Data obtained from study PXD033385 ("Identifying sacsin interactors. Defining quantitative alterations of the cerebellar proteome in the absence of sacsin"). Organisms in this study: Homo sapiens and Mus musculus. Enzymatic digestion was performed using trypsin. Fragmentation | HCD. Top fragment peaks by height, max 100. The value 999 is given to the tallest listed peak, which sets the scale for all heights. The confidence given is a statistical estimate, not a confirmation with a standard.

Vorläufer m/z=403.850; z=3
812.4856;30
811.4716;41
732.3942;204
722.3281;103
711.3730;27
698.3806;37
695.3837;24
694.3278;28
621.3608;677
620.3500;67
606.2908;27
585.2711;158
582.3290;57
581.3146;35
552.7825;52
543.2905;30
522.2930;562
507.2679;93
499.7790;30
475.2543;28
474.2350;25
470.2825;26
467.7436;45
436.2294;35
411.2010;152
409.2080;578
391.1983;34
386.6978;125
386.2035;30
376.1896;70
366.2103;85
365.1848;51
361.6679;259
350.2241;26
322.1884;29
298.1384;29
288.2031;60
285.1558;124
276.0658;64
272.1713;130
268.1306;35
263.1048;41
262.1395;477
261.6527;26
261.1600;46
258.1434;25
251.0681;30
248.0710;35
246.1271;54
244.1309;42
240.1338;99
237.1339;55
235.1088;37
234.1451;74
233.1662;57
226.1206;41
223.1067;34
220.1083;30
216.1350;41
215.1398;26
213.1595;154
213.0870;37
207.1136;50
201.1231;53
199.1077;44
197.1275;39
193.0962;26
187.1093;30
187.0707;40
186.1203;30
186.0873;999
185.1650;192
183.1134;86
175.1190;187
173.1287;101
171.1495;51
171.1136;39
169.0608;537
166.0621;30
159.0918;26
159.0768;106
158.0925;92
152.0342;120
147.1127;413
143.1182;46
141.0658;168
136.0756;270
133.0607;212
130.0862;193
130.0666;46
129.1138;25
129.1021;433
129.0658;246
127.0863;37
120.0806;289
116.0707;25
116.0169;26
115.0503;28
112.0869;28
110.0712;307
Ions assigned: 147.11: y1 +K; 234.15: y2 +S; 365.18: y3 +M; 585.27: y5 +GY; 722.33: y6 +H; 361.67: y6++; 411.20: y7++ +V; 467.74: y8++ +I; 276.07: b2 +DC[+57.0215]; 129.10: y1-H2O; 130.09: y1-NH3; 216.14: y2-H2O; 248.07: a2; 110.07: imm H; 136.08: imm Y
Ranked matches:
1. DC[+57.0215]IVHGYMSK: 0.99
Modifications: carbamidomethylation on C2; Theoretical neutral mass: 1208.5318 Da; Matched intensity: 23%; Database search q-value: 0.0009; Measured neutral mass: 1208.528 Da
Another precursor seems to contribute: GQVLFDK, 2+, precursor 403.72. Ions: 186.09: b2; 262.14: y2; 285.16: b3; 409.21: y3; 522.29: y4; 621.36: y5